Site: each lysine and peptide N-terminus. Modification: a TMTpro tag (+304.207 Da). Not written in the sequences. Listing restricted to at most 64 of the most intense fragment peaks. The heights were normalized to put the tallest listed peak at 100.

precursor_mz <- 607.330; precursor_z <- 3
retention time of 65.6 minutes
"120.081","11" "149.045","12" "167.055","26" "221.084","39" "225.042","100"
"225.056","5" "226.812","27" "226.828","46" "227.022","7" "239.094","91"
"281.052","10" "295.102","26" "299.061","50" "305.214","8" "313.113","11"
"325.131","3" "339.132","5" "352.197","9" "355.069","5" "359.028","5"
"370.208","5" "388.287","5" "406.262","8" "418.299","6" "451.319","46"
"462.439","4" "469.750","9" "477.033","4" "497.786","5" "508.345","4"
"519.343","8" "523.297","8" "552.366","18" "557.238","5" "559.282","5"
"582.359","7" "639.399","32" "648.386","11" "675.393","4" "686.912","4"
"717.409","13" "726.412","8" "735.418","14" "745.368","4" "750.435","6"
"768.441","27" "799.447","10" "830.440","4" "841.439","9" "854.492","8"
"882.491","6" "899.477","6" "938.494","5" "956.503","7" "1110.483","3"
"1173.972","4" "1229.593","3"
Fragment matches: 451.32: y1 +K | 582.36: y2 +M | 726.41: y4 +GS | 841.44: y5 +D | 938.49: y6 +P | 469.75: y6++ | 406.26: b1 +T | 519.34: b2 +I | 648.39: b3 +E | 735.42: b4 +S | 882.49: b5 +F | 717.41: b4-H2O | 854.49: a5 | 120.08: immonium F | 305.21: whole tag
Proposed peptides:
- TIESFPDGSMK (very high, 99%)
Chemical formula: C68[13C]14H132N14[15N]4O25S | Backbone bonds with an ion: 9 of 10 | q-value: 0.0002 | Precursor neutral mass: 1818.968 Da

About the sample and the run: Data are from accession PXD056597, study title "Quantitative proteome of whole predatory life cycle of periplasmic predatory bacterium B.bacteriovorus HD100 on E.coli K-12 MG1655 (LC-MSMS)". organism=Bdellovibrio bacteriovorus HD100. Sample conditions: strain: HD100 and K-12 MG1655; material: cell pellet; genotype: wild type; medium: Ca/HEPES buffer. Protein digestion was performed with trypsin. Note that the instrument was Orbitrap Fusion Lumos.